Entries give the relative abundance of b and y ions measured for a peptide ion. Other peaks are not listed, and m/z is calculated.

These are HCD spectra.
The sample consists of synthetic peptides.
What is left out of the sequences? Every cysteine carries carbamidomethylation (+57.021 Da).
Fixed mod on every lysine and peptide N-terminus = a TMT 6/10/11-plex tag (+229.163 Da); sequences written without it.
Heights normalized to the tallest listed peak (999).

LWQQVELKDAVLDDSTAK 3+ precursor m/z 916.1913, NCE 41
343.254 999 b1
376.276 549 y1
447.313 340 y2
529.334 390 b2
548.361 140 y3
635.393 559 y4
657.392 370 b3
742.456 70 b8^2+
750.419 320 y5
785.451 410 b4
799.969 529 b9^2+
810.964 30 y11^2+
835.488 130 b10^2+
865.446 170 y6
867.506 80 y12^2+
884.519 210 b5
885.022 60 b11^2+
978.531 170 y7
981.562 30 y14^2+
999.077 40 b13^2+
1013.562 240 b6
1056.591 50 b14^2+
1077.599 60 y8
1126.646 100 b7
1148.636 140 y9
1150.631 20 b16^2+
1202.660 30 y17^2+
1263.663 60 y10

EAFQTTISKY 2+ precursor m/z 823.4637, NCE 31
359.213 839 b1
430.250 769 b2
539.339 310 y2
577.318 739 b3
626.371 999 y3
705.377 749 b4
732.927 969 b9^2+
739.455 460 y4
806.425 470 b5
840.503 719 y5
907.472 679 b6
941.551 939 y6
1020.556 539 b7
1069.609 639 y7
1107.588 360 b8
1216.677 639 y8
1287.715 759 y9

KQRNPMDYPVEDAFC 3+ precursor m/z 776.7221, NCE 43
179.048 679 y1
326.117 150 y2
436.298 40 b3^2+
493.319 60 b4^2+
541.845 20 b5^2+
587.428 30 b1
607.366 60 b6^2+
664.879 999 b7^2+
715.487 10 b2
746.411 150 b8^2+
794.937 60 b9^2+
844.471 10 b10^2+
908.993 10 b11^2+
966.506 60 b12^2+
1328.751 40 b7

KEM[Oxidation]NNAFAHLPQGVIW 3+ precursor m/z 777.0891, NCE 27
205.097 140 y1
318.181 200 y2
546.300 20 b5^2+
581.818 40 b6^2+
655.352 80 b7^2+
690.871 260 b8^2+
699.382 420 y6
759.400 859 b9^2+
812.466 40 y7
815.942 999 b10^2+
928.498 40 b12^2+
957.009 40 b13^2+
1006.543 140 b14^2+
1063.085 60 b15^2+

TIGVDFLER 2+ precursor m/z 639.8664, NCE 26
175.119 400 y1
331.218 180 b1
444.302 130 b2
501.323 50 b3
564.314 939 y4
600.392 80 b4
679.341 40 y5
715.419 999 b5
835.431 170 y7
862.487 210 b6
948.515 170 y8
975.571 150 b7
1104.614 330 b8